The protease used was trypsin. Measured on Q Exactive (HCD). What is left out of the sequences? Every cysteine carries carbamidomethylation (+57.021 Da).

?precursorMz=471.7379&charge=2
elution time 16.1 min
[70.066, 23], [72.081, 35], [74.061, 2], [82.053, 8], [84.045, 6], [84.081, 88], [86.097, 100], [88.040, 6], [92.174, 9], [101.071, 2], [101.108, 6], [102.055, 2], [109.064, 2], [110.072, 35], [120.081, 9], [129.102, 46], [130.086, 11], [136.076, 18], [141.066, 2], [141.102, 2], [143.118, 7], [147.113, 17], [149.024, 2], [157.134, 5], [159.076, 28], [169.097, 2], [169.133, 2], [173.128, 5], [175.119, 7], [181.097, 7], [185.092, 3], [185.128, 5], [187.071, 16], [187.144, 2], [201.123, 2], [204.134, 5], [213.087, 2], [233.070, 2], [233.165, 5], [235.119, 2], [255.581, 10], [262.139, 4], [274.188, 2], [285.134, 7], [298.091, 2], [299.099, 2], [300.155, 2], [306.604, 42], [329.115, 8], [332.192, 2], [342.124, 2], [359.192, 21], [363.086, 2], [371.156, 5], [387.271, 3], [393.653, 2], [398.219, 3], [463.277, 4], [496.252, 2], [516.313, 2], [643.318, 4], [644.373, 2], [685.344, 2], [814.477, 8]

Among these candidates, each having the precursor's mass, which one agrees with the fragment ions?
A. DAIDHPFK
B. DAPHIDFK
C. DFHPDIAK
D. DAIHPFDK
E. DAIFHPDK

E.

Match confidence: 99%
Fragment matches:
| m/z | ion |
|---|---|
| 70.066 | immonium P |
| 84.081 | immonium K-NH3 |
| 86.097 | immonium L/I |
| 88.040 | a1 |
| 101.108 | immonium K |
| 110.072 | immonium H |
| 120.081 | immonium F |
| 129.102 | y1-H2O |
| 130.086 | y1-NH3 |
| 147.113 | y1 |
| 157.134 | internal-AI-CO |
| 159.076 | a2 |
| 185.092 | internal-PD-CO |
| 185.128 | internal-AI |
| 187.071 | b2 |
| 213.087 | internal-PD |
| 235.119 | internal-HP |
| 262.139 | y2 |
| 285.134 | internal-FH |
| 300.155 | b3 |
| 359.192 | y3 |
| 398.219 | internal-IFH |
| 496.252 | y4 |
| 643.318 | y5 |